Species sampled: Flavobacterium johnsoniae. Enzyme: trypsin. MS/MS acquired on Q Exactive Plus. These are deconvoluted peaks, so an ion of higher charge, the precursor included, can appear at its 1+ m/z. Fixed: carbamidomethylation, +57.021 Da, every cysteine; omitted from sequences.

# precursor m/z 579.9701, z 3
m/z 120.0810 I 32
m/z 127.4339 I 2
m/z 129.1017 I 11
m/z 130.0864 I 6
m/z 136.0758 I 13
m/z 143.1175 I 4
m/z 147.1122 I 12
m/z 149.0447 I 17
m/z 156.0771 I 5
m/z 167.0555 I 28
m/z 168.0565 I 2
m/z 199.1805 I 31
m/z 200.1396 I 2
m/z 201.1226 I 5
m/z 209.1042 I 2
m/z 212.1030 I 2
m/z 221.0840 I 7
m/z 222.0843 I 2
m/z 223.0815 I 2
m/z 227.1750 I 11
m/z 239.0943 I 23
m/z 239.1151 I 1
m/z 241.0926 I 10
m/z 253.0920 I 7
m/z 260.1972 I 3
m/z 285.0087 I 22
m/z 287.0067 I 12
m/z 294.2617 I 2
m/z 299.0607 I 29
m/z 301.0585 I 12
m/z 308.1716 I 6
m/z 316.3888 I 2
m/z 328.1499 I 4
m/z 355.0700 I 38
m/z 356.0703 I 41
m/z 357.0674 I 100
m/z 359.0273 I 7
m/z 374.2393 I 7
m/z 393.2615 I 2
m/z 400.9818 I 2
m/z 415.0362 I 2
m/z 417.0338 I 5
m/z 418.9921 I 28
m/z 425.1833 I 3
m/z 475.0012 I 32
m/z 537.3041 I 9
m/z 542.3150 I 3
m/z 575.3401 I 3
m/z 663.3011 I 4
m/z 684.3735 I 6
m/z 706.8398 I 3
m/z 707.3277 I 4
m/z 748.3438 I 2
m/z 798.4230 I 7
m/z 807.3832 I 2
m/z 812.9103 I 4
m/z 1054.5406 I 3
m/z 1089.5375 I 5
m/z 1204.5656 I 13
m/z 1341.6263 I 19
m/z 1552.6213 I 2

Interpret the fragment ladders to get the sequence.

Given a precursor m/z of 579.9701 and a charge of 3+, the neutral mass equals 1736.888 Da.

y ions: C-terminus first, starting mass water plus a proton (19.018):
y1 147.1122: +128.0944 = K
y2 260.1972: +113.0850 = L/I
y3 374.2393: +114.0421 = N
y4 537.3041: +163.0648 = Y
y5 684.3735: +147.0694 = F
y6 798.4230: +114.0495 = N
y 1089.5375: +291.1145 = a gap that may be Q + Y (this step gives no order)
y 1204.5656: +115.0281 = a gap consistent with D
y 1341.6263: +137.0607 = H
Difference between MH+ and the last y ion: 396.27 = a stretch of undetermined residues

Series: b; read from: N-terminus; start: a proton (1.007):
b2 227.1750: +226.1677 = a gap consistent with L/I + L/I
b 1054.5406: +827.3656 = a stretch of undetermined residues

From b 227.1750, y 1341.6263 and the neutral mass: 170.10 = a gap that may be A + V, or G + L/I (this step gives no order)

Sequence with mass gaps: [226.1677 Da][170.10 Da]H[115.0281 Da][291.1145 Da]NFYNLK. Any L could be I.

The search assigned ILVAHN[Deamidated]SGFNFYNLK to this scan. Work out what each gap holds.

The gap of 226.1677 is IL, calculated 226.168.
The gap of 170.10 is VA, calculated 170.106.
The gap of 115.0281 is N[Deamidated], calculated 115.027.
The gap of 291.1145 is SGF, calculated 291.122.
The peptide's calculated mass is 1736.889 Da.

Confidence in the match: 99%
Annotation:
- imm(F), 120.0810
- y1-H2O, 129.1017
- y1-NH3, 130.0864
- imm(Y), 136.0758
- y1, 147.1122
- a2, 199.1805
- b2, 227.1750
- y2, 260.1972
- int(VAH), 308.1716
- y3, 374.2393
- int(NFY), 425.1833
- y4, 537.3041
- y5, 684.3735
- y12^2, 706.8398
- y6, 798.4230
- y14^2, 812.9103
- b10, 1054.5406
- y9, 1089.5375
- y10, 1204.5656
- y11, 1341.6263